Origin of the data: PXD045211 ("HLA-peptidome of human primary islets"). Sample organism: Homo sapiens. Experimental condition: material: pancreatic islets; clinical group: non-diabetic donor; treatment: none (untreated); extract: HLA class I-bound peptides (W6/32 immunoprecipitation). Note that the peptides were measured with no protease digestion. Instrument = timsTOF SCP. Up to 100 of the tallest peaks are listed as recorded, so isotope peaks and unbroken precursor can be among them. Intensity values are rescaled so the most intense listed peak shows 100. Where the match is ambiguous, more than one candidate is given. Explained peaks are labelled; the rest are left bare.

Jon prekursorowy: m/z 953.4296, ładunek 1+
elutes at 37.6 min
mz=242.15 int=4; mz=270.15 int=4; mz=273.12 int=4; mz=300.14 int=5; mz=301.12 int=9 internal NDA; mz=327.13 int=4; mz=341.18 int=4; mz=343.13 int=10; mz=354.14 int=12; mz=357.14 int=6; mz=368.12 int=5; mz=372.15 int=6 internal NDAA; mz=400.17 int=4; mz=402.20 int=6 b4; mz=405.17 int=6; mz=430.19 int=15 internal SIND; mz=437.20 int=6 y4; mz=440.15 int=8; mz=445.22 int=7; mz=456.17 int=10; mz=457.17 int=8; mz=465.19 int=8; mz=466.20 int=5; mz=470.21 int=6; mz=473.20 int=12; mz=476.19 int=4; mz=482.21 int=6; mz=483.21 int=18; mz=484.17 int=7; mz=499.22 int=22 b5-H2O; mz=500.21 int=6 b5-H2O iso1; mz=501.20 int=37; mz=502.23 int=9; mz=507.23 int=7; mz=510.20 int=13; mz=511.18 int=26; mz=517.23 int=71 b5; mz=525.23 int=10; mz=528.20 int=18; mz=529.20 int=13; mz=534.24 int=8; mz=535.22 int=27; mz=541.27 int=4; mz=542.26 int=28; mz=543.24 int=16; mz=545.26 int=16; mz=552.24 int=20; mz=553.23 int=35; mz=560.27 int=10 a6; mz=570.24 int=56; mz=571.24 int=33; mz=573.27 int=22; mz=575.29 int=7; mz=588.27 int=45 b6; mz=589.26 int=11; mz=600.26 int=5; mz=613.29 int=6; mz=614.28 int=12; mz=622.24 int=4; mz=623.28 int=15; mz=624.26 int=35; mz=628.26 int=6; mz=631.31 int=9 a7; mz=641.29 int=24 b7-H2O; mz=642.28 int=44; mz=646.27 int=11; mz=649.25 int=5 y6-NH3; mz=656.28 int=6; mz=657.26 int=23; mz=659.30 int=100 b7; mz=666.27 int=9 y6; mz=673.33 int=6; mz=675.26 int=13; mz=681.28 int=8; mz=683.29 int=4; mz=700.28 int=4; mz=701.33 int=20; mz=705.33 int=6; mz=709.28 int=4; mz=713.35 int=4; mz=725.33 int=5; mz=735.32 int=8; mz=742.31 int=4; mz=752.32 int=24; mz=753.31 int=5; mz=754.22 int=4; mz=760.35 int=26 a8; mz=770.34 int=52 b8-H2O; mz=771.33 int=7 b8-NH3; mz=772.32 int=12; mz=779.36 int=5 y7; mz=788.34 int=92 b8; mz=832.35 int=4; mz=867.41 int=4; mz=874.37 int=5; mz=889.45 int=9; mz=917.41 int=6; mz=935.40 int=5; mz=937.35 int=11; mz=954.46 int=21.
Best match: SSINDAAEF (99%)
Mods: none
Molecular formula: C40H60N10O17
Calculated mass: 952.4138 Da
Precursor mass error: +8.9 ppm
Matched intensity: 36%
Backbone bonds with an ion: 7 of 8
Precursor neutral mass: 952.422 Da
Residues the ladder does not order: none